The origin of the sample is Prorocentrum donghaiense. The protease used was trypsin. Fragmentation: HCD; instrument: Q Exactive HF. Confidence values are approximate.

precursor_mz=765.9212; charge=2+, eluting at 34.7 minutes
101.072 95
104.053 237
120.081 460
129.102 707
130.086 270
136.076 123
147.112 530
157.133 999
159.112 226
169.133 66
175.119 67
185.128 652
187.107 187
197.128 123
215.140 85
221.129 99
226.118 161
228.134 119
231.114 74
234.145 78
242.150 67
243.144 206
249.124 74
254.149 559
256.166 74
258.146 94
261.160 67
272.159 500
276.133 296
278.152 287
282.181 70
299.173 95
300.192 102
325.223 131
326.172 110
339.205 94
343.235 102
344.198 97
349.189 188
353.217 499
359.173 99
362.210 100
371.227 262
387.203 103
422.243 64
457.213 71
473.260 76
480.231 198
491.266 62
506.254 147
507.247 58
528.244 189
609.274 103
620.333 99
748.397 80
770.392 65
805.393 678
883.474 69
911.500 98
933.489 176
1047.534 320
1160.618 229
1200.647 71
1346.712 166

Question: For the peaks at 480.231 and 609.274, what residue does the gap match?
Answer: Here the gap is 129.043, a match for glutamate (E) with its residue mass of 129.043.

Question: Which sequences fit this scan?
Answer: AISVLNKPVEMAMK (confidence 99%)

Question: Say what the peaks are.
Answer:
ion	m/z
y1	147.112
y2	278.152
y3	349.189
y4	480.231
y5	609.274
y7	805.393
y8	933.489
y9	1047.534
y10	1160.618
y12	1346.712
b2	185.128
b3	272.159
b4	371.227
y1-18	129.102
y1-17	130.086
b3-18	254.149
b4-18	353.217
a2	157.133
a4	343.235
internal SV-28	159.112
internal PV-28	169.133
internal SV	187.107
internal PV	197.128
internal LN	228.134
internal NK	243.144
internal ISV-18	282.181
internal ISV	300.192
internal KPV	325.223
internal PVE	326.172
internal PVEM	457.213
internal PVEMA	528.244
M immonium	104.053

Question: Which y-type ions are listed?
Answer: y1, y2, y3, y4, y5, y7, y8, y9, y10 and y12.

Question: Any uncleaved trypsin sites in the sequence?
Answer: None were missed.